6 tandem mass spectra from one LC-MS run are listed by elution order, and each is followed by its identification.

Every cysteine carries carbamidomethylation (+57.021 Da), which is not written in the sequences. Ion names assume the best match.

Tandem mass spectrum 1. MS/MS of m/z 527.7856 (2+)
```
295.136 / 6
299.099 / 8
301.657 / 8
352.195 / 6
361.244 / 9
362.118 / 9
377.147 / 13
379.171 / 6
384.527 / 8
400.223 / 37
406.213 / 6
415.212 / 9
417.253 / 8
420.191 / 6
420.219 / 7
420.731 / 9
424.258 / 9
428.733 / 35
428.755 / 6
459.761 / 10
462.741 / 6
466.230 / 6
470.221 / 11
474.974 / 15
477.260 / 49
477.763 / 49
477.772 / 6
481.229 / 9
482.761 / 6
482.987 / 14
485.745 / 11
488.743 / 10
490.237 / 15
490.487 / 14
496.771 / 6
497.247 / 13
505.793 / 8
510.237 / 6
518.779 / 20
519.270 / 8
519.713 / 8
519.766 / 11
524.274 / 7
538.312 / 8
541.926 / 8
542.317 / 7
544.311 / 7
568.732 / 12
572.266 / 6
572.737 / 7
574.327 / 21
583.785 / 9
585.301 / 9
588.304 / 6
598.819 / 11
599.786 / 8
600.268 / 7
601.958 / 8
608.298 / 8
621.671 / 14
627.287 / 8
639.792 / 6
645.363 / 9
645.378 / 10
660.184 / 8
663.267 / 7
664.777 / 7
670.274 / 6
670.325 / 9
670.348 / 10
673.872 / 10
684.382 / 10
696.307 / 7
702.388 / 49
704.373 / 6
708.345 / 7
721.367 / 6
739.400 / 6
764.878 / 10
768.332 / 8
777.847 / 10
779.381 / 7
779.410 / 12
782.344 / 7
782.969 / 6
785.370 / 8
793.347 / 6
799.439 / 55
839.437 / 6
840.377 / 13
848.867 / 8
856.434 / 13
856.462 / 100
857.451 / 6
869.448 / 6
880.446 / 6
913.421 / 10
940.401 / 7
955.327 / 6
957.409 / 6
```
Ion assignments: y5 = 574.33, y6 = 645.36, y7 = 702.39, y8 = 799.44, y8^2+ = 400.22, y9 = 856.46, y9^2+ = 428.73, y10^2+ = 477.26, b10 = 880.45, y7-18 = 684.38, y9-17 = 839.44, y9-17^2+ = 420.22, p-18^2+ = 518.78, p-17^2+ = 519.27, y10^2+ M+1 = 477.76
Top hit: TPGPGAQSAIR
Conf.: 0.99

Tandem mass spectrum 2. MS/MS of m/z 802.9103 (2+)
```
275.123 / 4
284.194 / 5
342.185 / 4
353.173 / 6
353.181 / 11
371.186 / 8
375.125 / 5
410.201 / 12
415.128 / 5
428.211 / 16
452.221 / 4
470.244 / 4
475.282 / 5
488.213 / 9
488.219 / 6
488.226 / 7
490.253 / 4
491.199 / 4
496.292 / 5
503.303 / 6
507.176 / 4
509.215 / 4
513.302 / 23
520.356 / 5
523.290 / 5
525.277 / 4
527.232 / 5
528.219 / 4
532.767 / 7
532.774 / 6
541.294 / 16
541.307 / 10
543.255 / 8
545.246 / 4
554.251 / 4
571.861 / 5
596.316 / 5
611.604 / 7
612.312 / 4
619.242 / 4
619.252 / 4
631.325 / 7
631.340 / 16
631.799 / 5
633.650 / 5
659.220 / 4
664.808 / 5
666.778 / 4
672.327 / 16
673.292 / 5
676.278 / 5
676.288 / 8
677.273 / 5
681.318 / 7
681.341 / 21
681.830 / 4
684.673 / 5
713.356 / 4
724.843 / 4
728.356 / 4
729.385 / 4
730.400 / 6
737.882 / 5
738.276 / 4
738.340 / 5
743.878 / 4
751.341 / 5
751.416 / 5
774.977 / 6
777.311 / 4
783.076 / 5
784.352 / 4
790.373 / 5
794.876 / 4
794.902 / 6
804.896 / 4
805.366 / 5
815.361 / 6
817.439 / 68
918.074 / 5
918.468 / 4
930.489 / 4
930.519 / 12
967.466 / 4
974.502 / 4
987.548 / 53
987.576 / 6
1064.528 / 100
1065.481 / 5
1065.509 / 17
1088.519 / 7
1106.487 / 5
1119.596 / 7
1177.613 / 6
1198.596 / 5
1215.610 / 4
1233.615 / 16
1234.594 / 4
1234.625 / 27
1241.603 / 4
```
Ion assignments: y8 = 967.47, y9 = 1064.53, y9^2+ = 532.77, y10 = 1177.61, y11 = 1234.63, b3 = 371.19, b4 = 428.21, b5 = 541.29, y13-18^2+ = 729.39, b3-18 = 353.18, b4-18 = 410.20, b5-18 = 523.29, a5 = 513.30, internal LGL = 284.19
Top hit: EQLGLPESYNIDVK
Conf.: 0.90
Probable second peptide in the scan: MLQDMGISVEQNLK (2+), giving b4 = 488.21, b5 = 619.25, y5 = 631.34, b6 = 676.28, y6 = 730.40, y7 = 817.44, y8 = 930.52

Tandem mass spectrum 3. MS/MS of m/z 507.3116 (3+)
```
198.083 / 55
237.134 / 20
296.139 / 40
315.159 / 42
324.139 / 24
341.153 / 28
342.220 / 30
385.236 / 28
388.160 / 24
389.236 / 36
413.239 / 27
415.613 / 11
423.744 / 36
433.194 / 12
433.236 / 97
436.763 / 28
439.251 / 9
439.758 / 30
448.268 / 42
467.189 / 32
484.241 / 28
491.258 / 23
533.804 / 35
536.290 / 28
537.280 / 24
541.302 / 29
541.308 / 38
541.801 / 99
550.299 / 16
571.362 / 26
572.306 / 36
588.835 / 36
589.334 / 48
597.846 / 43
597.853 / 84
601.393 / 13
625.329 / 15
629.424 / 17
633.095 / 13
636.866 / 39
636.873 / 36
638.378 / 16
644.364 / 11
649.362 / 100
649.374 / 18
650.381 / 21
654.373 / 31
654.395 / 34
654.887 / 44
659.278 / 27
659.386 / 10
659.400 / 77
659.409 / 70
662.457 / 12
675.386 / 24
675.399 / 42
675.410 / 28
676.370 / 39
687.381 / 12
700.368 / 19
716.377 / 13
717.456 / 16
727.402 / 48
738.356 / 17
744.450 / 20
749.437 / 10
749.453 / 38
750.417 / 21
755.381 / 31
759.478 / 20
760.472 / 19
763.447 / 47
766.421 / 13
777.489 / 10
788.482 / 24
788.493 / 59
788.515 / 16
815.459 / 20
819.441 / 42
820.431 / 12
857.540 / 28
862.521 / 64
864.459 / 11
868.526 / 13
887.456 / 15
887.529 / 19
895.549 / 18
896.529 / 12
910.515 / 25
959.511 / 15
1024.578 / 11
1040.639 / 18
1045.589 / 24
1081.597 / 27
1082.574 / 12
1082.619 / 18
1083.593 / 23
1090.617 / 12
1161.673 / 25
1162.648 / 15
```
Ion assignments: y4 = 433.24, y6 = 659.41, y8 = 895.55, y8^2+ = 448.27, y9 = 1024.58, y10 = 1081.60, y10^2+ = 541.30, y11^2+ = 597.85, y12^2+ = 654.40, y8-17^2+ = 439.76, y11-18^2+ = 588.84, y11-17^2+ = 589.33, b7-18 = 744.45
Top hit: LVLLGEHVLITNAK
Conf.: 0.99

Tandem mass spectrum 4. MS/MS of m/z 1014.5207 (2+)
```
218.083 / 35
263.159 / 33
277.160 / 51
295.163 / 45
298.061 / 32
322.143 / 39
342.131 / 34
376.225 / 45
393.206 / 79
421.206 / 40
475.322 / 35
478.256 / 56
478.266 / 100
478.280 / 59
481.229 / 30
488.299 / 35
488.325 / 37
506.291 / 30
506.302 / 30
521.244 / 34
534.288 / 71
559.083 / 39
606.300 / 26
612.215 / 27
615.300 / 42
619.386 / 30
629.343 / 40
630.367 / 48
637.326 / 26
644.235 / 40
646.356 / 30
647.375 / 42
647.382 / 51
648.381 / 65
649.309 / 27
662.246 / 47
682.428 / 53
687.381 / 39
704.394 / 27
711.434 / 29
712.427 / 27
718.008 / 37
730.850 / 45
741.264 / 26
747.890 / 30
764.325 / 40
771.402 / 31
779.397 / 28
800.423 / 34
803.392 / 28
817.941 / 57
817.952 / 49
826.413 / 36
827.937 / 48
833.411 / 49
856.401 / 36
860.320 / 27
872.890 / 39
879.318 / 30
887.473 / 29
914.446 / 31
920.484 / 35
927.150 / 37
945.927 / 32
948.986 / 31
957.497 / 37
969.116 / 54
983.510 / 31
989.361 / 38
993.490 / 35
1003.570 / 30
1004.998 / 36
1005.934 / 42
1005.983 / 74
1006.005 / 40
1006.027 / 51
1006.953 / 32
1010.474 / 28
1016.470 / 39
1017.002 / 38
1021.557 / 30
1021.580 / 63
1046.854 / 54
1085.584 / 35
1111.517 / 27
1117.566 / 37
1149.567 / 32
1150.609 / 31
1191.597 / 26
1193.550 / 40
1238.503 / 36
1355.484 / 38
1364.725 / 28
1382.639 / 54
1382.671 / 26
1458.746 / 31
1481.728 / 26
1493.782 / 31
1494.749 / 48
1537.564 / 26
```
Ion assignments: y4 = 478.27, y7 = 779.40, y15 = 1494.75, y15^2+ = 747.89, b3 = 322.14, b4 = 421.21, b5 = 534.29, b6 = 647.38, b7 = 704.39, y12-17 = 1193.55, b8-18 = 800.42, b9-18 = 887.47, a6 = 619.39, p-17^2+ = 1006.01
Top hit: YASVLIGNSSSGITEAPSFK
Conf.: 0.90

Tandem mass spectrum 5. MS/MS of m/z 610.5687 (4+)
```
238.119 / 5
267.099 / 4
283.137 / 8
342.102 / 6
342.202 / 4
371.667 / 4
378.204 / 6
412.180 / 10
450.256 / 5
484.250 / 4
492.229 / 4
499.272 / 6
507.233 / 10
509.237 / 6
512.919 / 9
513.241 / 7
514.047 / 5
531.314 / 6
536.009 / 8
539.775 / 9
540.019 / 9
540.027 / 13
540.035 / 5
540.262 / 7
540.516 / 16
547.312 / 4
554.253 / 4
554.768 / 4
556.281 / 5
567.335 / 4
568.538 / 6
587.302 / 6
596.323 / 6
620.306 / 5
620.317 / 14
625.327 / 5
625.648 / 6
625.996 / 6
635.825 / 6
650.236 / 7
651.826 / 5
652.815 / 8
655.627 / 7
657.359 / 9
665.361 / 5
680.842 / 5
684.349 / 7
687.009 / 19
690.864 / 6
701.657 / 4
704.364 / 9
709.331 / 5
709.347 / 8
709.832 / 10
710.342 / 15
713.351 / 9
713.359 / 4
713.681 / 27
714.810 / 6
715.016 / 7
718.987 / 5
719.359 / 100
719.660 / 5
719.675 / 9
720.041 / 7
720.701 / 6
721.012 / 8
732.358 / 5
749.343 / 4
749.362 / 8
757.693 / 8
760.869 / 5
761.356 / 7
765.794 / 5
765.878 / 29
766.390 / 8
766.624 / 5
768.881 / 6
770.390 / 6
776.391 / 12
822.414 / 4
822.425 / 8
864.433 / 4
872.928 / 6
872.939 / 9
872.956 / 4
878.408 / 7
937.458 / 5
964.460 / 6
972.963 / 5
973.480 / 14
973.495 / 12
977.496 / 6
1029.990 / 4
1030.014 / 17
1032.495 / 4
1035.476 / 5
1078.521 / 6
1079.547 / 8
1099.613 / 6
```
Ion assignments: y5 = 507.23, y6 = 620.32, y7 = 749.36, y11^2+ = 651.83, y12^2+ = 709.33, y13^2+ = 765.88, y14^2+ = 822.43, y15^2+ = 872.94, y16^2+ = 937.46, y18^2+ = 1030.01, y18^3+ = 687.01, y19^2+ = 1078.52, y19^3+ = 719.36, y15-17^2+ = 864.43, y17-17^2+ = 964.46, internal LID = 342.20, internal PNAE = 412.18
Top hit: IGLPNAETLIDRYPHELSGGMR
Conf.: 0.99

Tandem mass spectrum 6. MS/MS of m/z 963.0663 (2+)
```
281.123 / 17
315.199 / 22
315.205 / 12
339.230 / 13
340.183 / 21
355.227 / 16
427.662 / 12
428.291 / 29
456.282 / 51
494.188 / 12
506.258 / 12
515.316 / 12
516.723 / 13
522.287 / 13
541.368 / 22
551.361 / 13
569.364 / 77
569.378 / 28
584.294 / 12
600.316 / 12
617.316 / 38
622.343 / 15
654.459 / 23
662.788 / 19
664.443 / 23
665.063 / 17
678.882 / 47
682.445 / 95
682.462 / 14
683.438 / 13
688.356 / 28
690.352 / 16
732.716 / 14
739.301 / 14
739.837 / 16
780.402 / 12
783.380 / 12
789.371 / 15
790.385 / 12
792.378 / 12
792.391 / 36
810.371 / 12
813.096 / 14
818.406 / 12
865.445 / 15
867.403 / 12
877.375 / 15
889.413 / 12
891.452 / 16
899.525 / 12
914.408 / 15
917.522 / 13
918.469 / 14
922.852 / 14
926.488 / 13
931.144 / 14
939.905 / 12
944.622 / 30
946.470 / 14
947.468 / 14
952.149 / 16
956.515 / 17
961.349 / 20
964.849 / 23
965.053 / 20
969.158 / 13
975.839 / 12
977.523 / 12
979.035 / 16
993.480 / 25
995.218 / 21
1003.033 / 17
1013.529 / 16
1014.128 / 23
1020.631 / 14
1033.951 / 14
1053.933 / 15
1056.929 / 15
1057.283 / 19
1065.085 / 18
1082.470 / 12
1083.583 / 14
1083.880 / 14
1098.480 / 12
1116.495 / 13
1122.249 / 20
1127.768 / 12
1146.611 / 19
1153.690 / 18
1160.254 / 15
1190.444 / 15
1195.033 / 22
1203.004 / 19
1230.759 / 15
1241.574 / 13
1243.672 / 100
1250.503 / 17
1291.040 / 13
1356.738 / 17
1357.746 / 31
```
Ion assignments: y7 = 792.39, y8 = 891.45, y11 = 1146.61, y12 = 1243.67, y12^2+ = 622.34, y13 = 1356.74, y13^2+ = 678.88, b5 = 456.28, b6 = 569.36, b7 = 682.45, b13 = 1230.76, b6-18 = 551.36, b7-18 = 664.44, a6 = 541.37
Top hit: LTGAIILPAIAVPDQTFGK
Conf.: 0.90

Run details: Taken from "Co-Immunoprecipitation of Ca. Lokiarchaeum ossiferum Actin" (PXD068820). In terms of species, the sample is from Candidatus Lokiarchaeum ossiferum. Protein cleavage by trypsin. Data were collected on timsTOF HT.